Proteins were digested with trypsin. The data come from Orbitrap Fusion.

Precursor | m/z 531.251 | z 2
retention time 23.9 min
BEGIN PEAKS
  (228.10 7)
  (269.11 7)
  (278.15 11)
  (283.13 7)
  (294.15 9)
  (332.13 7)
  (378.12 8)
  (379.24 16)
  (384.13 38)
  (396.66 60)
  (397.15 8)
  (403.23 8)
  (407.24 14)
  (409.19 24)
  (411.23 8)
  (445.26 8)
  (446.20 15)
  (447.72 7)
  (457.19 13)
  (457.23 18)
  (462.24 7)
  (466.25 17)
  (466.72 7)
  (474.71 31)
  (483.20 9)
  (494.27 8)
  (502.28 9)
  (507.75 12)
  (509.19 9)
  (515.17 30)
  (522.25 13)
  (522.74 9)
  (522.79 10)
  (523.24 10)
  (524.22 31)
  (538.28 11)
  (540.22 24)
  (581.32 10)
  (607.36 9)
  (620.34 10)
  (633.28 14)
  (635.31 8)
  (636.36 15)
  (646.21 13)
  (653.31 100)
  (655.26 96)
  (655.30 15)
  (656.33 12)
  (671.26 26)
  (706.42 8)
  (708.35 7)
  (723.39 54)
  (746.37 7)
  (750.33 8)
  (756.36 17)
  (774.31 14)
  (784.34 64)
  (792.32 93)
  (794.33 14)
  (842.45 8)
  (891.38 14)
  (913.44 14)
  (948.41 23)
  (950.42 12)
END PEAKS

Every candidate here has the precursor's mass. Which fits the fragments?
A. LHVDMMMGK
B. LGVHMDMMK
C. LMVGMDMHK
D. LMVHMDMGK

Best fit: B

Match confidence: 99%
Fragment matches: 278.15 = y2; 409.19 = y3; 524.22 = y4; 655.26 = y5; 792.32 = y6; 396.66 = y6 2+; 891.38 = y7; 446.20 = y7 2+; 948.41 = y8; 474.71 = y8 2+; 407.24 = b4; 538.28 = b5; 653.31 = b6; 784.34 = b7; 774.31 = y6-H2O; 379.24 = a4; 756.36 = a7; 522.25 = parent-H2O 2+; 294.15 = internal-GVH; 378.12 = internal-MDM; 384.13 = internal-HMD; 483.20 = internal-VHMD; 515.17 = internal-HMDM